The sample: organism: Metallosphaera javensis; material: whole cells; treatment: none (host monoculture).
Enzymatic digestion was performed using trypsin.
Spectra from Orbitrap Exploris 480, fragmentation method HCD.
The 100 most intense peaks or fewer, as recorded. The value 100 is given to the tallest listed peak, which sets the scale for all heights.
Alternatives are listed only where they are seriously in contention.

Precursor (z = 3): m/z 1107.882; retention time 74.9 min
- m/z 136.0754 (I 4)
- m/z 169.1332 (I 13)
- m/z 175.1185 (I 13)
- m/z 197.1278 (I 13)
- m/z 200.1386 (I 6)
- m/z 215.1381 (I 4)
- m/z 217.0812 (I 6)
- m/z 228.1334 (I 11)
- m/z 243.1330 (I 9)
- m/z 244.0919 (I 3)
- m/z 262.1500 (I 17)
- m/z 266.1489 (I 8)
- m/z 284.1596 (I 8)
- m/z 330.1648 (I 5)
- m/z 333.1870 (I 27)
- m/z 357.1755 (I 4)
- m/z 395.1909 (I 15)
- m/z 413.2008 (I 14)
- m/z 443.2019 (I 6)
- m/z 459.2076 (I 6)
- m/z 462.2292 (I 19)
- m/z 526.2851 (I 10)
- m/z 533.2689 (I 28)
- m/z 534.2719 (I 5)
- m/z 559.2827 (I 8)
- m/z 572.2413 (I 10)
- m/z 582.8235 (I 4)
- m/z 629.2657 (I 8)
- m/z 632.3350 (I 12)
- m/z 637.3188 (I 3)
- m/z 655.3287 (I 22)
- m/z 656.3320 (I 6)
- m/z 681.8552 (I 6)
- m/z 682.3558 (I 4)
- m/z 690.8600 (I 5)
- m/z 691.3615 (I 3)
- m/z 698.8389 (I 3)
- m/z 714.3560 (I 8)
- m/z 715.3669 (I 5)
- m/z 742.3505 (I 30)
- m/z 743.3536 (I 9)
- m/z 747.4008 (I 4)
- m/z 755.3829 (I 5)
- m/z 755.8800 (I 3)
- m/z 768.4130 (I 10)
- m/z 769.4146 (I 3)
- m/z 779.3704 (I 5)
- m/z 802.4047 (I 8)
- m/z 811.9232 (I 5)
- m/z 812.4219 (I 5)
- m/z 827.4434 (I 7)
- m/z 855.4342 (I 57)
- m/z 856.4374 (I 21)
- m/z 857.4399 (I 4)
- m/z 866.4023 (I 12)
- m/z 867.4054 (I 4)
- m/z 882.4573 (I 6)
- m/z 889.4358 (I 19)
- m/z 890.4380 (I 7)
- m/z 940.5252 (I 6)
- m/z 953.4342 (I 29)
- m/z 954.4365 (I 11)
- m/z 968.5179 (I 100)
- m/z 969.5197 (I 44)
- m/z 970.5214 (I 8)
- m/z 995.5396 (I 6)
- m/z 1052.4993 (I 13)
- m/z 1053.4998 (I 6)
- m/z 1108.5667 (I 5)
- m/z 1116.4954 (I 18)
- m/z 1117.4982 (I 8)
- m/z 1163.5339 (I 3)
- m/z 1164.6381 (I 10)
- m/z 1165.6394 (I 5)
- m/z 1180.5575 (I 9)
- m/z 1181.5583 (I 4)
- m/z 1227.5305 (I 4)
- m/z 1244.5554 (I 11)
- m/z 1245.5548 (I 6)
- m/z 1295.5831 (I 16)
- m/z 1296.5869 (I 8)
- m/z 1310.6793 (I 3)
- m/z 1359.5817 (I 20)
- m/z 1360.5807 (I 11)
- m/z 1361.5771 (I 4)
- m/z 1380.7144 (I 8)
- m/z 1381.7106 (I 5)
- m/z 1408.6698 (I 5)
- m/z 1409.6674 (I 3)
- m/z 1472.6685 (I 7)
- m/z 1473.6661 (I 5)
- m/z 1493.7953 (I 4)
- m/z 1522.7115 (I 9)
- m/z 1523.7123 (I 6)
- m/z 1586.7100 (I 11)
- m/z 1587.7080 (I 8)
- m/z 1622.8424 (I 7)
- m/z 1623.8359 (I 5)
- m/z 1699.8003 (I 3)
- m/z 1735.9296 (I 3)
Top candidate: no peptide assigned